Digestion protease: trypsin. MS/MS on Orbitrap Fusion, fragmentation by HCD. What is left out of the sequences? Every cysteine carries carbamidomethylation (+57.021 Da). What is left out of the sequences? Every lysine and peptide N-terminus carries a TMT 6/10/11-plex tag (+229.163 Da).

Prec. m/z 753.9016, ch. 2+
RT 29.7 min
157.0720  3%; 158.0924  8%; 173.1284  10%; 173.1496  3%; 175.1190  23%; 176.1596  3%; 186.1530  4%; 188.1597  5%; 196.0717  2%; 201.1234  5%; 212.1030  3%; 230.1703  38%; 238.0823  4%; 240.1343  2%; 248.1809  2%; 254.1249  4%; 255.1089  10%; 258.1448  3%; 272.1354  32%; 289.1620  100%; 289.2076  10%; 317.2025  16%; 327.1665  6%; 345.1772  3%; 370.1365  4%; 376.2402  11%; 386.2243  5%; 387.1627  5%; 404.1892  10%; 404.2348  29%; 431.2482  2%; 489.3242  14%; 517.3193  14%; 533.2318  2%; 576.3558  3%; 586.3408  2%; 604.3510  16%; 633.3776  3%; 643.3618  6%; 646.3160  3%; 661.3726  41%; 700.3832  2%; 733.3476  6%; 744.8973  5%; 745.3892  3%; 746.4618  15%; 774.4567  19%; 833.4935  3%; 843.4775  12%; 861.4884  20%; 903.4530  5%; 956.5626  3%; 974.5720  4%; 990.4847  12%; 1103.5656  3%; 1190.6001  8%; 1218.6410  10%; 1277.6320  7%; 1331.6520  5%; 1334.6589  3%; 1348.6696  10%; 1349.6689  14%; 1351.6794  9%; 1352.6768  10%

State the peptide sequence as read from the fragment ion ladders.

Precursor record: m/z 753.9016 | charge 2+ | neutral mass 1505.789 Da.

y series, C-terminal end first, starting from the mass of water plus a proton (19.018):
y1 175.1190: +156.1012 = R
y2 289.1620: +114.0430 = N
y3 404.1892: +115.0272 = D
y4 533.2318: +129.0426 = E
y5 646.3160: +113.0842 = L/I
y6 733.3476: +87.0316 = S
y8 903.4530: +170.1054 = possibly A + V, or G + L/I
y9 990.4847: +87.0317 = S
y10 1103.5656: +113.0809 = L/I
y11 1190.6001: +87.0345 = S
Step from the last y ion to MH+: 316.20 = S with the terminal +229.16

b ladder, starting at 1.007 for a proton, read from the N-terminus:
b1 317.2025: +316.1952 = S with the terminal +229.16
b2 404.2348: +87.0323 = S
b3 517.3193: +113.0845 = L/I
b4 604.3510: +87.0317 = S
b5 661.3726: +57.0216 = G
b6 774.4567: +113.0841 = L/I
b7 861.4884: +87.0317 = S
b8 974.5720: +113.0836 = L/I
b10 1218.6410: +244.0690 = possibly D + E, or M(+15.99) + P
From the final b ion to the full peptide (MH+, water subtracted): 270.14 = possibly N + R

It matches SSISGISLEDNR, which is 1505.789 Da by calculation. The steps do not tell L from I, so the letters chosen there are not shown by the ladders.

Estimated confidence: confident, 99%
Identified fragments: 158.0924 (y1-NH3) | 173.1284 (internal SI-CO) | 175.1190 (y1) | 201.1234 (internal SI) | 230.1703 (cleaved tag) | 240.1343 (internal ISG-H2O) | 258.1448 (internal ISG) | 272.1354 (y2-NH3) | 289.1620 (y2) | 289.2076 (a1) | 317.2025 (b1) | 345.1772 (internal SISG) | 376.2402 (a2) | 386.2243 (b2-H2O) | 387.1627 (y3-NH3) | 404.1892 (y3) | 404.2348 (b2) | 489.3242 (a3) | 517.3193 (b3) | 533.2318 (y4) | 576.3558 (a4) | 586.3408 (b4-H2O) | 604.3510 (b4) | 633.3776 (a5) | 643.3618 (b5-H2O) | 646.3160 (y5) | 661.3726 (b5) | 733.3476 (y6) | 744.8973 (precursor-H2O++) | 745.3892 (precursor-NH3++) | 746.4618 (a6) | 774.4567 (b6) | 833.4935 (a7) | 843.4775 (b7-H2O) | 861.4884 (b7) | 903.4530 (y8) | 956.5626 (b8-H2O) | 974.5720 (b8) | 990.4847 (y9) | 1103.5656 (y10) | 1190.6001 (y11) | 1218.6410 (b10)